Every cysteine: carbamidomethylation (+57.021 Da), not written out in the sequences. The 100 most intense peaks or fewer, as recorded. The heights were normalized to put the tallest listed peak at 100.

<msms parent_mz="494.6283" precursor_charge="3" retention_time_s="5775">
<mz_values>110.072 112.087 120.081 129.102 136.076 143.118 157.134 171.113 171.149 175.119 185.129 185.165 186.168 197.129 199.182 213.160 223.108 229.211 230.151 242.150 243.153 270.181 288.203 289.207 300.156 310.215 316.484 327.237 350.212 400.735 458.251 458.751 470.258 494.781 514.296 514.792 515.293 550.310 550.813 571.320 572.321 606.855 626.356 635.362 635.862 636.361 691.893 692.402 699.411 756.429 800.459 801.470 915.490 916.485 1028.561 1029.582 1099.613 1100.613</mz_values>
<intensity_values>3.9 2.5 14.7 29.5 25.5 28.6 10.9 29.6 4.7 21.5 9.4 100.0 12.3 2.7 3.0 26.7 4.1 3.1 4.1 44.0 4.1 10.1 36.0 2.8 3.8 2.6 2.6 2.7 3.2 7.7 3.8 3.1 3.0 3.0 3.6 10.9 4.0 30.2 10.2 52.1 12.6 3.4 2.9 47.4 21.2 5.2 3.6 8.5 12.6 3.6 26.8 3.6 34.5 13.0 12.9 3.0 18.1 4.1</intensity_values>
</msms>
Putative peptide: VIGIALDTKGPEIR
Estimated confidence: firm
Monoisotopic mass: 1480.8613 Da | Intensity explained: 85% | Cleavages seen: 11 of 13 | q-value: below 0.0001 | Protein: Pyruvate kinase (pyk-1, B7WNA0) | Measured neutral mass: 1480.863 Da | Residues the ladder does not order: V1-I2, P11-E12
Ion assignments: 112.087 [immonium R-NH3]; 143.118 [internal-IG-CO]; 157.134 [internal-IA-CO]; 171.113 [internal-IG]; 175.119 [y1]; 185.129 [internal-IA]; 185.165 [a2]; 186.168 [a2 iso1]; 213.160 [b2]; 230.151 [internal-TK]; 242.150 [internal-GIA]; 243.153 [internal-GIA iso1]; 270.181 [b3]; 288.203 [y2]; 289.207 [y2 iso1]; 300.156 [internal-ALD]; 350.212 [y6^2]; 400.735 [y7^2]; 458.251 [y8^2]; 458.751 [y8^2 iso1]; 514.296 [y4]; 514.792 [y9^2]; 515.293 [y9^2 iso1]; 550.310 [y10^2]; 550.813 [y10^2 iso1]; 571.320 [y5]; 572.321 [y5 iso1]; 606.855 [y11^2]; 626.356 [y12-H2O^2]; 635.362 [y12^2]; 635.862 [y12^2 iso1]; 636.361 [y12^2 iso2]; 699.411 [y6]; 800.459 [y7]; 801.470 [y7 iso1]; 915.490 [y8]; 916.485 [y8 iso1]; 1028.561 [y9]; 1099.613 [y10]; 1100.613 [y10 iso1]

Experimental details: Organism of origin: Caenorhabditis elegans. Recorded for this sample: material: whole animals, neuronal proteins labelled by TurboID; genotype: pan-neuronal pkc-1(A160E) gain of function; pan-neuronal TurboID; time: young adult; extract: streptavidin-enriched proteins, total peptides. Digestion of the proteins employed trypsin. Instrument: Q Exactive HF; fragmentation: HCD.